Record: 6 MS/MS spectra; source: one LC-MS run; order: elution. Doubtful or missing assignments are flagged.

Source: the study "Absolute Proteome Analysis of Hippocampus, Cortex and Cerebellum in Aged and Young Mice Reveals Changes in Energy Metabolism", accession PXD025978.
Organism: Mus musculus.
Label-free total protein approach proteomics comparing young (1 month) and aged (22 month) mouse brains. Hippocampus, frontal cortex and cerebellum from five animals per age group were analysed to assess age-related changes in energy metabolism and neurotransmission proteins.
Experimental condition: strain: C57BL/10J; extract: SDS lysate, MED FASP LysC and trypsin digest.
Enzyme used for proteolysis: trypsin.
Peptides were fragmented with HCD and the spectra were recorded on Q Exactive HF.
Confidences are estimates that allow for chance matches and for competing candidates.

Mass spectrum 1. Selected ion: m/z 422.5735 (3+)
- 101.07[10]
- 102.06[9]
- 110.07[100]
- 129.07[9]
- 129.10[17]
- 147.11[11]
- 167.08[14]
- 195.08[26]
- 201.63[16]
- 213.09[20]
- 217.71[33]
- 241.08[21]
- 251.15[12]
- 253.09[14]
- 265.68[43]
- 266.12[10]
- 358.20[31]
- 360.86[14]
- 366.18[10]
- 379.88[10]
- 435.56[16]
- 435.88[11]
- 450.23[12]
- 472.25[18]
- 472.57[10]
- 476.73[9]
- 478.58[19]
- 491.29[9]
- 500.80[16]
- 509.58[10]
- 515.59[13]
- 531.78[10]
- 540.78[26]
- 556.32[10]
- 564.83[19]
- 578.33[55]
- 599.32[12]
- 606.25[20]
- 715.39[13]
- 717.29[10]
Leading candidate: HQLLEDARRK (prob. 90%)
Formula: C53H92N20O16
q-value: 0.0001
Taxon: Mus musculus
Precursor neutral mass: 1264.699 Da
Assigned peaks:
| m/z | ion |
|---|---|
| 110.07 | H immonium |
| 265.68 | y4++ |
| 564.83 | y9++ |
| 129.10 | y1-H2O |
| 500.80 | y8++ |
| 147.11 | y1 |
| 266.12 | b2 |
| 101.07 | Q immonium |
| 556.32 | y9-NH3++ |
| 102.06 | E immonium |

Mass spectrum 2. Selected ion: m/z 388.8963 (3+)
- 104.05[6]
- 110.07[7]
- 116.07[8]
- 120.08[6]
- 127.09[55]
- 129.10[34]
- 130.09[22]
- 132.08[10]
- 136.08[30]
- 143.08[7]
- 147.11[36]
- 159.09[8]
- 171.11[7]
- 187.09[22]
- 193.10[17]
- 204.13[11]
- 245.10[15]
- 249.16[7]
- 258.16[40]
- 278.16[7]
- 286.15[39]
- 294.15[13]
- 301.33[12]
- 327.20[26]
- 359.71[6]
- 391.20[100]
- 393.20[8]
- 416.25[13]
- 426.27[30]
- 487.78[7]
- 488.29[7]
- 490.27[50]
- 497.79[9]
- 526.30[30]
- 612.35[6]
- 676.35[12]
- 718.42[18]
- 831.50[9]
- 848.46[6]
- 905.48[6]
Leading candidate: LGYISRVTAGK (prob. 99%)
Formula: C52H89N15O15
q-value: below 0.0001
Taxon: Mus musculus
Precursor neutral mass: 1163.667 Da
Assigned peaks:
| m/z | ion |
|---|---|
| 147.11 | y1 |
| 129.10 | y1-H2O |
| 136.08 | Y immonium |
| 526.30 | y10++ |
| 130.09 | y1-NH3 |
| 718.42 | y7 |
| 416.25 | y8++ |
| 204.13 | y2 |
| 831.50 | y8 |
| 497.79 | y9++ |
| 171.11 | b2 |
| 359.71 | y7++ |

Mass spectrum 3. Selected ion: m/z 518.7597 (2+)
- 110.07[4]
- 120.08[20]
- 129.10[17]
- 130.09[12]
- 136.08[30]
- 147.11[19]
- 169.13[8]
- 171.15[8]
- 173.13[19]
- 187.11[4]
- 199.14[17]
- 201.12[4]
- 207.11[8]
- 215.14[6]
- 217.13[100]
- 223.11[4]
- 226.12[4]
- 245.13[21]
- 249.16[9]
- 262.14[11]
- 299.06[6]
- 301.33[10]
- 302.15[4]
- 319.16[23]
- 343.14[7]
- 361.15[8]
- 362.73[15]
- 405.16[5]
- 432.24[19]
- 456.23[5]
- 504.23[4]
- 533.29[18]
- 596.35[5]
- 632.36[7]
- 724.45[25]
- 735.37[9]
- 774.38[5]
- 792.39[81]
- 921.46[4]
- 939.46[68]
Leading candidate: PFGCVTLGDK (prob. 99%)
Formula: C46H73N11O14S
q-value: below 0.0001
Taxon: Mus musculus
Precursor neutral mass: 1035.505 Da
Assigned peaks:
| m/z | ion |
|---|---|
| 217.13 | a2 |
| 792.39 | y8 |
| 939.46 | y9 |
| 319.16 | y3 |
| 245.13 | b2 |
| 120.08 | F immonium |
| 432.24 | y4 |
| 147.11 | y1 |
| 173.13 | internal VT-CO |
| 533.29 | y5 |
| 129.10 | y1-H2O |
| 130.09 | y1-NH3 |
| 262.14 | y2 |
| 735.37 | y7 |
| 361.15 | internal GCVT |
| 632.36 | y6 |
| 215.14 | internal TL |
| 774.38 | y8-H2O |
| 405.16 | b4 |
| 504.23 | b5 |
| 302.15 | b3 |
| 201.12 | internal VT |

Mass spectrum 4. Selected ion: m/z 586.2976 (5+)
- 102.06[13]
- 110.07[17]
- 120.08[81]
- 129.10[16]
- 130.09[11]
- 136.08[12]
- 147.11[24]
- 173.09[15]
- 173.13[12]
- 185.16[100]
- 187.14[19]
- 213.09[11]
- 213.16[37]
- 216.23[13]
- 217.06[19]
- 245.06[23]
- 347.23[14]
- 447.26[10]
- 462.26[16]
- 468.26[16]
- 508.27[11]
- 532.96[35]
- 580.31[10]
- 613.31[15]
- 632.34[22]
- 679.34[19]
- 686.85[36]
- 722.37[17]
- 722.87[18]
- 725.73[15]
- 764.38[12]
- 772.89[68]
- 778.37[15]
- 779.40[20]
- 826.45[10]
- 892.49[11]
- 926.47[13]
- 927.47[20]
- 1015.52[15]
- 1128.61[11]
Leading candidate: SPEVLRAFDLPDTEAQEHPEVVPSHK (prob. 60%)
Precursor neutral mass: 2926.452 Da
Assigned peaks:
| m/z | ion |
|---|---|
| 120.08 | F immonium |
| 147.11 | y1 |
| 679.34 | y12++ |
| 110.07 | H immonium |
| 468.26 | y4 |
| 129.10 | y1-H2O |
| 1015.52 | b9 |
| 102.06 | E immonium |
| 508.27 | b9++ |
| 1128.61 | b10 |
| 130.09 | y1-NH3 |
| 892.49 | y8 |

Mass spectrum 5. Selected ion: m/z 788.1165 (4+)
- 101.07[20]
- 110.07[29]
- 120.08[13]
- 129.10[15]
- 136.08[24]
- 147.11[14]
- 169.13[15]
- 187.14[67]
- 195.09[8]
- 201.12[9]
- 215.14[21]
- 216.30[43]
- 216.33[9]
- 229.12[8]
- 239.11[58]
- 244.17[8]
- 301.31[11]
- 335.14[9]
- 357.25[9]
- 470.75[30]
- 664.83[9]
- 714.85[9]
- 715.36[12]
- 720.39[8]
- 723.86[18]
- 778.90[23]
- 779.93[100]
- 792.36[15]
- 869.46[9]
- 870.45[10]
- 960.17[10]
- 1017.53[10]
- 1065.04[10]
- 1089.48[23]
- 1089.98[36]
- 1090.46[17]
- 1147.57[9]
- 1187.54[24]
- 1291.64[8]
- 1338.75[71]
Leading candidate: TIYGNLNPVWEENFHFECHNSSDRIK (prob. 60%)
Precursor neutral mass: 3148.437 Da
Assigned peaks:
| m/z | ion |
|---|---|
| 187.14 | a2 |
| 1089.98 | y17++ isotope |
| 110.07 | H immonium |
| 136.08 | Y immonium |
| 1187.54 | y19++ |
| 1089.48 | y17++ |
| 215.14 | b2 |
| 129.10 | y1-H2O |
| 147.11 | y1 |
| 120.08 | F immonium |
| 335.14 | internal YGN |

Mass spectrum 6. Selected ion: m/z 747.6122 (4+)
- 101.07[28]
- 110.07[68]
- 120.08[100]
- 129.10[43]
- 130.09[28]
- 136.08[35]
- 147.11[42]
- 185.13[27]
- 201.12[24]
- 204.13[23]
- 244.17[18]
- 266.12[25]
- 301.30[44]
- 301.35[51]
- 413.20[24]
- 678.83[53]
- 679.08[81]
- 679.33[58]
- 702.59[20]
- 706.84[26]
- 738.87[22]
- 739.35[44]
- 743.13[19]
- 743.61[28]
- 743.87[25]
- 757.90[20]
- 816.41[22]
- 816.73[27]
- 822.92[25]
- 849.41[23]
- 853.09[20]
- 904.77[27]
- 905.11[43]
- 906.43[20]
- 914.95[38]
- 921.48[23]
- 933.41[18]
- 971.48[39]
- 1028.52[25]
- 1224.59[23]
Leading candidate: FQHQGFGMLLMEEAERIAREEHGSGK (prob. 90%)
Formula: C128H199N39O40S2
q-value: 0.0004
Taxon: Mus musculus
Precursor neutral mass: 2986.420 Da
Assigned peaks:
| m/z | ion |
|---|---|
| 120.08 | F immonium |
| 679.08 | y24++++ isotope |
| 110.07 | H immonium |
| 679.33 | y24++++ 2nd isotope |
| 678.83 | y24++++ |
| 129.10 | y1-H2O |
| 147.11 | y1 |
| 971.48 | y17++ |
| 914.95 | y16++ |
| 101.07 | Q immonium |
| 130.09 | y1-NH3 |
| 904.77 | y24+++ |
| 413.20 | b3 |
| 204.13 | y2 |
| 849.41 | y15++ |
| 816.41 | y22+++ |
| 906.43 | y16-NH3++ |
| 933.41 | b8 |